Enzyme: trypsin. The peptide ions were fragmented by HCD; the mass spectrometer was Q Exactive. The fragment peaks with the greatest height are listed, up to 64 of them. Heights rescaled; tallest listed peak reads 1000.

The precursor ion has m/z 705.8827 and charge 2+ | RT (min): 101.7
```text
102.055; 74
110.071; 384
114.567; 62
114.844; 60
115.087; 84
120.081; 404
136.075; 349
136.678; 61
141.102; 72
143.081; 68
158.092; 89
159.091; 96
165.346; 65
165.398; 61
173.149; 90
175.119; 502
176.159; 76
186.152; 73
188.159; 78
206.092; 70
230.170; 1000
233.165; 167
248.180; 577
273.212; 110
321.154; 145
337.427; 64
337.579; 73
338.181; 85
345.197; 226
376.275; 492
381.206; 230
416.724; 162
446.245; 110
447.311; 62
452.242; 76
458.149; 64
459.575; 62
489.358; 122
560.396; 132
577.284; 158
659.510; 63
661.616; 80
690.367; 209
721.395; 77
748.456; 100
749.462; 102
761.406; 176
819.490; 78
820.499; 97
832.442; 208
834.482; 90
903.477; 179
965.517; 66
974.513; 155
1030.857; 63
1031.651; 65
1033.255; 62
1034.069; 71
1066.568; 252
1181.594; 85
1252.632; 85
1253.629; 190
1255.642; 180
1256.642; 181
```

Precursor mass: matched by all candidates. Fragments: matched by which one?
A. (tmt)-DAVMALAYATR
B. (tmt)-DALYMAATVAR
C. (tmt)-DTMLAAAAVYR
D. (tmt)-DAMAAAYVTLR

Choose C, (tmt)-DTMLAAAAVYR. Matched fragment ions of the b and y series: 3 for A, 3 for B, 14 for C and 3 for D.

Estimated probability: 0.99
Explained peaks: Imm-Y (136.075), y1-17 (158.092), y1 (175.119), whole tag (230.170), y2-17 (321.154), y2 (338.181), b1 (345.197), b2 (446.245), b3 (577.284), b4 (690.367), y7 (721.395), b5 (761.406), b6 (832.442), y8 (834.482), b7 (903.477), y9 (965.517), b8 (974.513), y10 (1066.568)